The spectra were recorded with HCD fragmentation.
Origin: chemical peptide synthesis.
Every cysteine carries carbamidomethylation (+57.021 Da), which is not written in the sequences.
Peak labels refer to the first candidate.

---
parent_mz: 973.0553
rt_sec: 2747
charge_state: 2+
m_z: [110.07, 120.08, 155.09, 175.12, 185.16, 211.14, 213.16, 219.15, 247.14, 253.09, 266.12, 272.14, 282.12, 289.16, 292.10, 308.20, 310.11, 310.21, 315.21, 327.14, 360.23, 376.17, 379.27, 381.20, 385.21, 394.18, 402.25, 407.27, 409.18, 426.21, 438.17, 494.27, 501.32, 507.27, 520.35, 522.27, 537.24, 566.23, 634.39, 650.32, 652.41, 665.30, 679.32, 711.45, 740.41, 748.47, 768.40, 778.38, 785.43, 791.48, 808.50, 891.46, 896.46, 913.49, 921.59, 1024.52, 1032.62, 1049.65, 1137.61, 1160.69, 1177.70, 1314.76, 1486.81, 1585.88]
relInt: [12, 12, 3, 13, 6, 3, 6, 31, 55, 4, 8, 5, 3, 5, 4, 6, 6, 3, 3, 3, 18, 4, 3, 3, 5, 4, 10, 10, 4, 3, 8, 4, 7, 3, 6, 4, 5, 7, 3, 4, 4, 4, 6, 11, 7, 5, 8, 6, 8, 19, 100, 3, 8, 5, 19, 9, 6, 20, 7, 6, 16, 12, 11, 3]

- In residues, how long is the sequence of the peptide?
  The peptide is 17 residues long.

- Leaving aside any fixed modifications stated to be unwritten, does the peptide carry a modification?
  No modification to report.

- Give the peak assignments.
  y1 +R 175.12
y2 +N 289.16
y3 +L 402.25
y4 +V 501.32
y6 +PL 711.45
y7 +P 808.50
y8 +L 921.59
y9 +Q 1049.65
y10 +Q 1177.70
y11 +H 1314.76
y13 +GD 1486.81
y14 +V 1585.88
b2 +FV 247.14
b3 +L 360.23
b7 768.40
b8 +Q 896.46
b9 +Q 1024.52
b10 +L 1137.61
y2-17 272.14
y7-17 791.48
y9-17 1032.62
y10-17 1160.69
a2 219.15
a7 740.41
internal-VL-28 185.16
internal-LP 211.14
internal-VL 213.16
internal-DH 253.09
internal-HQ 266.12
internal-LPP 308.20
internal-GDH 310.11
internal-PLV 310.21
internal-HQQ 394.18
internal-PPLV 407.27
internal-VGDH 409.18
internal-GDHQ 438.17
internal-HQQL 507.27
internal-PPLVL 520.35
internal-PPLVLN 634.39
imm(H) 110.07
imm(F) 120.08

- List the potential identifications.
  1. FVLVGDHQQLPPLVLNR	very high, 99%

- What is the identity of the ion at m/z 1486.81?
  m/z 1486.81, ion y13, the last 13 residues (GDHQQLPPLVLNR), charge 1+.

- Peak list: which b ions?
  b2, b3, b7, b8, b9 and b10.

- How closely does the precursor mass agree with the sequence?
  We calculate m/z 973.0545, so the error is +0.8 ppm.

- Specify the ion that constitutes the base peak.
  Ion y7 is the peak at m/z 808.50: the last 7 residues (PPLVLNR), charge 1+.